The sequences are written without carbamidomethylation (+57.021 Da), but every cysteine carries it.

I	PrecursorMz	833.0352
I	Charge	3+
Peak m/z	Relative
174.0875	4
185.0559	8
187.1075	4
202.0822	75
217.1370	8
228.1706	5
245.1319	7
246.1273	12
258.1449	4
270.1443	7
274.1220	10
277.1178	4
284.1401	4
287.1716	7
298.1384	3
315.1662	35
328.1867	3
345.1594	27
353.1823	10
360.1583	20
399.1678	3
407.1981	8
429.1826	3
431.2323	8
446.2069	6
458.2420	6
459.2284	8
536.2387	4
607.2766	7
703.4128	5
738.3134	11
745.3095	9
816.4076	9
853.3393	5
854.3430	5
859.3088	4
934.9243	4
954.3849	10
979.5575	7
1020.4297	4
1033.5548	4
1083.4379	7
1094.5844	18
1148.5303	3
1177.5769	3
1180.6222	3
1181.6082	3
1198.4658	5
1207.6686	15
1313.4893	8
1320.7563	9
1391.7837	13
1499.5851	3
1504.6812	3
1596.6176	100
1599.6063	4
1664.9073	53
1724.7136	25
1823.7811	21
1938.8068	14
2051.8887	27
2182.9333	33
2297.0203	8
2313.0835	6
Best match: SNIMLDVKPWDDETDMAEMEK 0.99
Modified residues: none
Theoretical neutral mass: 2496.0859 Da
Mass error: -0.8 ppm
Explained intensity: 64%
Bond coverage: 16 of 20
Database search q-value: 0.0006
Taxon: Nematostella vectensis
Observed mass: 2496.084 Da
Fragment matches:
- a2, 174.0875
- b2-NH3, 185.0559
- b2, 202.0822
- internal IM-CO, 217.1370
- internal VK, 228.1706
- internal IM, 245.1319
- y2-H2O, 258.1449
- internal PW, 284.1401
- a3, 287.1716
- b3-NH3, 298.1384
- b3, 315.1662
- internal LDV, 328.1867
- internal MLD, 360.1583
- internal PWD, 399.1678
- y3, 407.1981
- b4-NH3, 429.1826
- b4, 446.2069
- internal MLDV, 459.2284
- y4, 536.2387
- y5, 607.2766
- y6, 738.3134
- y7, 853.3393
- y14-NH3 2+, 854.3430
- y8, 954.3849
- y9, 1083.4379
- y10, 1198.4658
- y11, 1313.4893
- y13, 1596.6176
- y14, 1724.7136
- y15, 1823.7811
- y16, 1938.8068
- y17, 2051.8887
- y18, 2182.9333

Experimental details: Sampled organism(s): Nematostella vectensis. The proteins had been digested by trypsin. Source instrument: Q Exactive. Fragment m/z values are singly charged equivalents where a charge could be assigned, and as recorded otherwise.